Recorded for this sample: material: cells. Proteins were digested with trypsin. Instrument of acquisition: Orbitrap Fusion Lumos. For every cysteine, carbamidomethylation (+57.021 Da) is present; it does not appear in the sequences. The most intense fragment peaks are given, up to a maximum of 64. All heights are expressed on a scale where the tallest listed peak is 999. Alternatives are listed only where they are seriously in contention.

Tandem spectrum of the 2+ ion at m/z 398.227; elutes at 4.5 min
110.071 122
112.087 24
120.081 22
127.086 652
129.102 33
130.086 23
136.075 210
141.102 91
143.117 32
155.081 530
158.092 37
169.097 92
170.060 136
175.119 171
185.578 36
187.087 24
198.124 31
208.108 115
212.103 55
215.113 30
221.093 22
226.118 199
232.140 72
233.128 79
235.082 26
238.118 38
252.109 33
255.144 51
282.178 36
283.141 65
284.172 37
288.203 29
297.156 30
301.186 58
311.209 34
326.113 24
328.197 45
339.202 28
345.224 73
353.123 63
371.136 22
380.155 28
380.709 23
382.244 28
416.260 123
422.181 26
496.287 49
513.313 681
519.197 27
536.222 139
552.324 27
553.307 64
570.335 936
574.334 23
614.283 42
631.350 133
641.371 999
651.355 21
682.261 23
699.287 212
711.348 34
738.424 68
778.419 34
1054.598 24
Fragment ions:
112.087  immonium R-NH3
127.086  a2
141.102  internal-PA-CO
155.081  b2
158.092  y1-NH3
169.097  internal-PA
175.119  y1
198.124  a3
208.108  b3-H2O
215.113  y2-NH3
226.118  b3
232.140  y2
255.144  a4
282.178  internal-PAL
283.141  b4
297.156  internal-AGPA
328.197  y3-NH3
339.202  internal-GPAL
345.224  y3
416.260  y4
496.287  y5-NH3
513.313  y5
553.307  y6-NH3
570.335  y6
641.371  y7
738.424  y8
Best hit: GPAGPALGR - secure, 99%
Modifications: none; Chemical formula: C34H58N12O10; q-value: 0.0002; Stretches of unproven order: none